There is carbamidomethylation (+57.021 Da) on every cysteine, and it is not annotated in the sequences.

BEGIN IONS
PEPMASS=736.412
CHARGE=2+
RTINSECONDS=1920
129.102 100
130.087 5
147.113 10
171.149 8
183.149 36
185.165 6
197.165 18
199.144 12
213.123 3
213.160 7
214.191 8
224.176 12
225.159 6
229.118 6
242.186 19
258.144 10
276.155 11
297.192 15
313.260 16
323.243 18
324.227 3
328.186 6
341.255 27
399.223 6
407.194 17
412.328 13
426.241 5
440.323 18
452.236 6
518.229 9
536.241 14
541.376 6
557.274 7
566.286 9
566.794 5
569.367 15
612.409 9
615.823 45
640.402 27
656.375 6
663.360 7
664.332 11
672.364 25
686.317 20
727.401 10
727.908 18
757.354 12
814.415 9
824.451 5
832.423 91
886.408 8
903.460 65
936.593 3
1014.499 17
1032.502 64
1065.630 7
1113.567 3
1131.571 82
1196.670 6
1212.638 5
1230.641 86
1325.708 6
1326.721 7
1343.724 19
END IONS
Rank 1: KIVVEAPAKEMEK (confident, 99%)
Chemical formula: C65H114N16O20S; Monoisotopic mass: 1470.8116 Da; Explained intensity: 89%; Backbone bonds with an ion: 11 of 12; Organism: Homo sapiens; Stretches of unproven order: P7-A8
Identified fragments: y1-H2O (129.102) | y7 (832.423) | y11 (1230.641) | y10 (1131.571) | y8 (903.460) | y9 (1032.502) | y11++ (615.823) | b6 (640.402) | b3 (341.255) | y12++ (672.364) | internal PAKEME (686.317) | y12 (1343.724) | b2 (242.186) | b4 (440.323) | b3-H2O (323.243) | y9-H2O (1014.499) | y3 (407.194) | a3 (313.260) | internal PAK (297.192) | b5 (569.367) | y4 (536.241) | a4 (412.328) | b2-H2O (224.176) | internal VV (199.144) | y2 (276.155) | y5 (664.332) | y1 (147.113) | precursor-H2O++ (727.401) | y2-H2O (258.144) | y10++ (566.286) | y4-H2O (518.229) | a6 (612.409) | y7-H2O (814.415) | internal VV-CO (171.149) | a2 (214.191) | b10 (1065.630) | b12++ (663.360) | b12 isotope (1326.721) | internal IV (213.160) | internal PAKEM (557.274) | internal VVE (328.186) | internal VVEA (399.223) | internal IV-CO (185.165) | b2-NH3 (225.159) | b12 (1325.708) | internal VE (229.118) | y8++ (452.236) | b11 (1196.670) | y11-H2O (1212.638) | y1-NH3 (130.087) | y10-H2O (1113.567) | b3-NH3 (324.227) | b9 (936.593)

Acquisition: The sample was taken from Homo sapiens. The sample was digested using trypsin. Which fragmentation method? HCD.